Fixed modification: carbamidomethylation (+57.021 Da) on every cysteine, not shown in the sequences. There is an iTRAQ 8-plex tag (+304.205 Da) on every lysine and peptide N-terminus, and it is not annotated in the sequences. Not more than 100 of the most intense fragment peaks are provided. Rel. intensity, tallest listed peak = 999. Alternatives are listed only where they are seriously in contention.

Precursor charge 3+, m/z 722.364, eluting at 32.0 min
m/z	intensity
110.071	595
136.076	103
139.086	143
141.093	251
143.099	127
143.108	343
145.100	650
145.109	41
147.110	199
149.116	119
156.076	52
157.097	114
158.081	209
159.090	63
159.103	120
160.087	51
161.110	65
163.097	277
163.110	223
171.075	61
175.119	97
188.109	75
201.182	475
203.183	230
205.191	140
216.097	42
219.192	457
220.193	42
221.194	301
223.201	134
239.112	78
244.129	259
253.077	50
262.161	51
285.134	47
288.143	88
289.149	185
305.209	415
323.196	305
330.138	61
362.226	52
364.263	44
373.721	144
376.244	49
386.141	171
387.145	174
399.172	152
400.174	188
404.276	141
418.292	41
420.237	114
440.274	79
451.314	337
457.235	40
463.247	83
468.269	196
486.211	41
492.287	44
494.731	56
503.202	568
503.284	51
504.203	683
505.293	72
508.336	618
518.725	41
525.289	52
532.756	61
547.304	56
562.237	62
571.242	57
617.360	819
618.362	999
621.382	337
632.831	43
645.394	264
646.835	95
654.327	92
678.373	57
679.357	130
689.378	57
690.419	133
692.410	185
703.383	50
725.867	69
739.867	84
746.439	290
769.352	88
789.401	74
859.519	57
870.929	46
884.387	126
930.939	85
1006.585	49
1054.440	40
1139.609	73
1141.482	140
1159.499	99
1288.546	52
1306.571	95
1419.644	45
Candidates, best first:
* YGEDDSTSFITHGK 99%
PTMs: only the fixed ones; Molecular formula: C81[13C]14H145N23[15N]2O32; Share of listed intensity explained: 26%; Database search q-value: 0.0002; Neutral mass: 2164.070 Da; Order not shown by the fragments: S6-T7
Fragment matches:
110.071  imm H
136.076  imm Y
305.209  whole tag
323.196  y3++
373.721  y4++
440.274  a1
451.314  y1
468.269  b1
508.336  y2
525.289  b2
547.304  y7++
632.831  y9-NH3++
645.394  y3
654.327  b3
746.439  y4
769.352  b4
859.519  y5
884.387  b5
1006.585  y6
1054.440  b7-H2O
1141.482  b8-H2O
1159.499  b8
1288.546  b9-H2O
1306.571  b9
1419.644  b10

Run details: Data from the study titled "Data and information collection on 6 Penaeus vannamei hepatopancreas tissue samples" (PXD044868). Derived from Penaeus vannamei. Recorded for this sample: material: hepatopancreas; treatment: white spot syndrome virus infection; time: 12 h post infection. Digestion protease: trypsin. Acquisition was done on Q Exactive HF.